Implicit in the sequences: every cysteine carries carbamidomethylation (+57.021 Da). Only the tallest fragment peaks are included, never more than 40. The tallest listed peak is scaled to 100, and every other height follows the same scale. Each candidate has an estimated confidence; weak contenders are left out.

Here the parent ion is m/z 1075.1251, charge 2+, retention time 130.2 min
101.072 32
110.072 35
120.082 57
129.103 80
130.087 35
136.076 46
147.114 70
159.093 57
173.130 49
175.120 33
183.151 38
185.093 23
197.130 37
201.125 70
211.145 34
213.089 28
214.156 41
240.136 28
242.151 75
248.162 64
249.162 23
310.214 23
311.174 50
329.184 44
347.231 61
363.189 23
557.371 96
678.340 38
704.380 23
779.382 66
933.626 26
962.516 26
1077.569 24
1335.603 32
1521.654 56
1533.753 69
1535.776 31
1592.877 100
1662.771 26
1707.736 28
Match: RPLVLQLINVSEDDPIVTK (0.90)
Chemical formula: C96H165N25O30; Error: +9.4 ppm; Protein match: dynamin GTPase (DNM1, A0A1D8PKC9); Position in protein: 63-81; Observed mass: 2148.236 Da
Peak labels:
101.072  imm(Q)
129.103  y1-H2O
130.087  y1-NH3
147.114  y1
248.162  y2
310.214  int PLV
347.231  y3
557.371  y5
933.626  b8
1592.877  b14
Likely also present: QLSLWGEANEDDISDITDK (2+, m/z 1075.01): b2 242.151, b3 329.184, y3 363.189, y12 1335.603, y15 1707.736

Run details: The material is from Candida albicans. Recorded for this sample: material: isolated mitochondria; extract: FASP trypsin digest. Cleavage enzyme: trypsin. Note that the data were acquired on LTQ Orbitrap Elite with HCD fragmentation.